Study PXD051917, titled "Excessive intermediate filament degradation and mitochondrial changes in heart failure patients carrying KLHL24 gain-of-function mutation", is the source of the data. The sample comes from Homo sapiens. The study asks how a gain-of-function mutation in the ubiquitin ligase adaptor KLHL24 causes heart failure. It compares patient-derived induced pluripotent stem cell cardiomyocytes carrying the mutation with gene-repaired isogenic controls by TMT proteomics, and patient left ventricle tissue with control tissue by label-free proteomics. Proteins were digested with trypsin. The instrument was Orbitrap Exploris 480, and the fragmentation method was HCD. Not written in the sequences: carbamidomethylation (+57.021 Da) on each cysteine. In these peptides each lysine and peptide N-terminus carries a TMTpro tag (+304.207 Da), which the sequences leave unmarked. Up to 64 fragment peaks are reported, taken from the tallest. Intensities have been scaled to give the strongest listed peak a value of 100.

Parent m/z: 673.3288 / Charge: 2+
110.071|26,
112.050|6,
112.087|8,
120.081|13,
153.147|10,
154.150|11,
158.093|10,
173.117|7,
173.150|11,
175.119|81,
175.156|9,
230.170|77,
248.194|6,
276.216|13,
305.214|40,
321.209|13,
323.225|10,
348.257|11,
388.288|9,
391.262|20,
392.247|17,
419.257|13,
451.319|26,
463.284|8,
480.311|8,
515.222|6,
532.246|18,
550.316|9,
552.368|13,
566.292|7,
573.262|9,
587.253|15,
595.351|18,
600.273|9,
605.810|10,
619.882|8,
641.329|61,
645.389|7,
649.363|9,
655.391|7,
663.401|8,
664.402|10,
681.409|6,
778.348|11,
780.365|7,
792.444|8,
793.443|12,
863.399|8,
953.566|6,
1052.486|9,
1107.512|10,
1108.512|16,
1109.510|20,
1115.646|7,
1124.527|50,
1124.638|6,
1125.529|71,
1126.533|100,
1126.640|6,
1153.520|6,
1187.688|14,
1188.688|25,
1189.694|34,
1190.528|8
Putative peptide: NM[Oxidation]FTNQDR (confidence 99%)
Mods: oxidation on M2
Formula: C49[13C]7H89N15[15N]2O19S
Matched intensity: 27%
Order not shown by the fragments: F3-T4, N5-D7
Labelled peaks:
  175.119 y1
  532.246 y4
  780.365 y6
  419.257 b1
  566.292 b2
  158.093 y1-NH3
  515.222 y4-NH3
  863.399 y7-CH4SO
  649.363 b3-CH4SO
  1153.520 b7-H2O
  391.262 a1
  641.329 precursor-CH4SO++
  112.087 Imm-R-NH3
  120.081 Imm-F
  305.214 intact tag
Probable second peptide in the scan: SASLETK, 2+, precursor 672.41. Ions: y1 451.319, b2 463.284, b3 550.316, y2 552.368, b4 663.401, y3 681.409, b5 792.444